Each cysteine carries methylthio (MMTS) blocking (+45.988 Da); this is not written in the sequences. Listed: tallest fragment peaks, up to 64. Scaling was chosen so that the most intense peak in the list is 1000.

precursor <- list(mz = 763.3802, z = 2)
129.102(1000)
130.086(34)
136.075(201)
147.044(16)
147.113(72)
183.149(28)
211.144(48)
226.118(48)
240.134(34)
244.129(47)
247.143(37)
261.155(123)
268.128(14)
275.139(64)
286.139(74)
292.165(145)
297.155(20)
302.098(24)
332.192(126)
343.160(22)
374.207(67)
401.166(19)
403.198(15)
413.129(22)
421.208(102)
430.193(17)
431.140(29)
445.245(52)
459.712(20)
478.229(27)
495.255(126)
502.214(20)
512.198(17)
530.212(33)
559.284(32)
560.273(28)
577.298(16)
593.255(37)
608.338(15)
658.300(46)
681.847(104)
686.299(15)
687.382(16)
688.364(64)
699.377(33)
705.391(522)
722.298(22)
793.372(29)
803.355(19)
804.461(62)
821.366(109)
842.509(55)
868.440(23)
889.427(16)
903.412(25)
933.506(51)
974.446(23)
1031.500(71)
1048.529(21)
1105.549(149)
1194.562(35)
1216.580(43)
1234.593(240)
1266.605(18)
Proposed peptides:
  YKEGDEVPLYANK [0.99]
Modified residues: none
Chemical formula: C69H104N16O23
Precursor error: -0.1 ppm
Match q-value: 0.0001
Taxon: Marchantia polymorpha
Residues whose order the peaks leave open: none
Labelled peaks: 129.102 -> y(1)-H2O, 130.086 -> y(1)-NH3, 136.075 -> imm(Y), 147.113 -> y(1), 183.149 -> int. PL-CO, 211.144 -> int. PL, 244.129 -> y(2)-NH3, 261.155 -> y(2), 275.139 -> b(2)-NH3, 292.165 -> b(2), 302.098 -> int. EGD, 332.192 -> y(3), 374.207 -> int. PLY, 401.166 -> int. GDEV, 403.198 -> b(3)-H2O, 421.208 -> b(3), 430.193 -> int. KEGD, 431.140 -> int. EGDE, 445.245 -> int. PLYA, 459.712 -> b(8)²⁺, 478.229 -> b(4), 495.255 -> y(4), 559.284 -> int. PLYAN, 593.255 -> b(5), 608.338 -> y(5), 681.847 -> y(12)²⁺, 688.364 -> y(6)-NH3, 705.391 -> y(6), 722.298 -> b(6), 793.372 -> a(7), 803.355 -> b(7)-H2O, 804.461 -> y(7), 821.366 -> b(7), 933.506 -> y(8), 1031.500 -> b(9), 1048.529 -> y(9), 1105.549 -> y(10), 1194.562 -> b(10), 1216.580 -> y(11)-H2O, 1234.593 -> y(11)

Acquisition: The material is from Marchantia polymorpha. Peptides were generated by digestion with trypsin. Spectra from Orbitrap Exploris 480, fragmentation method HCD.